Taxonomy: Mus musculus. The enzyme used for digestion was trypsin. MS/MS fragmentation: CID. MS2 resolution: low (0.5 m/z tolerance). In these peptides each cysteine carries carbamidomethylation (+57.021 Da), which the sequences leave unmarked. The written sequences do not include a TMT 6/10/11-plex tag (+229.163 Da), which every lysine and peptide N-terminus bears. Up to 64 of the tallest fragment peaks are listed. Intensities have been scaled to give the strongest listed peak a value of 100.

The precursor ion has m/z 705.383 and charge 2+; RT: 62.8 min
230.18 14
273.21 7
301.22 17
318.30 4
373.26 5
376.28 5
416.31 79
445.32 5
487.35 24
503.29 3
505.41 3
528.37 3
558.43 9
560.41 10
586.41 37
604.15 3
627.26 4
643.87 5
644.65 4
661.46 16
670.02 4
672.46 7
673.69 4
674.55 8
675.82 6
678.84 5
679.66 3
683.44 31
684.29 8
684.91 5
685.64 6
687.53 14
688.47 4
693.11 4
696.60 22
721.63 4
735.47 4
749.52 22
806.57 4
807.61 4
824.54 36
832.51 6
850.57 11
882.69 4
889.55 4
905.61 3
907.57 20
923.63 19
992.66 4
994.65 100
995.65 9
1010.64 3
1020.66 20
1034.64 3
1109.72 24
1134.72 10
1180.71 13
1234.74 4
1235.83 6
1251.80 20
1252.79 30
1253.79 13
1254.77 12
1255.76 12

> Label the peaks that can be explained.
{"994.65": "y9", "416.31": "b2", "586.41": "b4", "824.54": "y7", "1109.72": "y10", "487.35": "b3", "696.60": "precursor-H2O++", "749.52": "b5", "1020.66": "b8", "907.57": "b7", "923.63": "y8", "301.22": "b1", "661.46": "y6", "850.57": "b6", "1134.72": "b9", "560.41": "y5", "995.65": "y9 iso1", "558.43": "a4", "832.51": "b6-H2O", "1235.83": "b10", "373.26": "y3-NH3", "806.57": "y7-H2O", "889.55": "b7-H2O", "992.66": "a8", "503.29": "y4", "905.61": "y8-H2O"}

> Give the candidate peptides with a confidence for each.
ADAVYTGLNTR (confidence 0.99)

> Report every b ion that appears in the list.
b1, b2, b3, b4, b5, b6, b7, b8, b9 and b10.

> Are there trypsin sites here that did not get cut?
Zero.